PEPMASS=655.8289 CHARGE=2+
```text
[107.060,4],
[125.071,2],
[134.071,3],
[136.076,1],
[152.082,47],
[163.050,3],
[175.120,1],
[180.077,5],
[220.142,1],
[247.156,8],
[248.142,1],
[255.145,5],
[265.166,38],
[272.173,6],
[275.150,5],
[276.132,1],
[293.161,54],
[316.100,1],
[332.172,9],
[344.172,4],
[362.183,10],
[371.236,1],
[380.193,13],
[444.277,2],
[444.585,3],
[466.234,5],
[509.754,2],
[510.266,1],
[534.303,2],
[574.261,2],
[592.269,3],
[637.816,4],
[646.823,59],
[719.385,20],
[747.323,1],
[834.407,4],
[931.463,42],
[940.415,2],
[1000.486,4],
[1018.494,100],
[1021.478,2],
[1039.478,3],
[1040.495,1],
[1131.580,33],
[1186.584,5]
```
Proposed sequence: [Acetyl]-HLSPDGQYVPR, very high, 99%
Mods: acetylation on the N-terminus; Calculated mass: 1309.6415 Da; Precursor error: +1.3 ppm; Explained intensity: 89%; Cleavages seen: 9 of 10; Organism: Homo sapiens
Annotated peaks:
```text
[107.060,4] = ?,
[125.071,2] = ?,
[134.071,3] = ?,
[136.076,1] = immonium Y,
[152.082,47] = a1,
[163.050,3] = ?,
[175.120,1] = y1,
[180.077,5] = b1,
[220.142,1] = ?,
[247.156,8] = ?,
[248.142,1] = ?,
[255.145,5] = y2-NH3,
[265.166,38] = a2,
[272.173,6] = y2,
[275.150,5] = b2-H2O,
[276.132,1] = ?,
[293.161,54] = b2,
[316.100,1] = ?,
[332.172,9] = ?,
[344.172,4] = ?,
[362.183,10] = b3-H2O,
[371.236,1] = y3,
[380.193,13] = b3,
[444.277,2] = ?,
[444.585,3] = ?,
[466.234,5] = y8++,
[509.754,2] = y9++,
[510.266,1] = ?,
[534.303,2] = y4,
[574.261,2] = b5-H2O,
[592.269,3] = b5,
[637.816,4] = ?,
[646.823,59] = p-H2O++,
[719.385,20] = y6,
[747.323,1] = ?,
[834.407,4] = y7,
[931.463,42] = y8,
[940.415,2] = b8,
[1000.486,4] = y9-H2O,
[1018.494,100] = y9,
[1021.478,2] = b9-H2O,
[1039.478,3] = b9,
[1040.495,1] = ?,
[1131.580,33] = y10,
[1186.584,5] = ?
```

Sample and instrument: The sample originates from Homo sapiens. Cleaved with trypsin. Peptide fragmentation: HCD.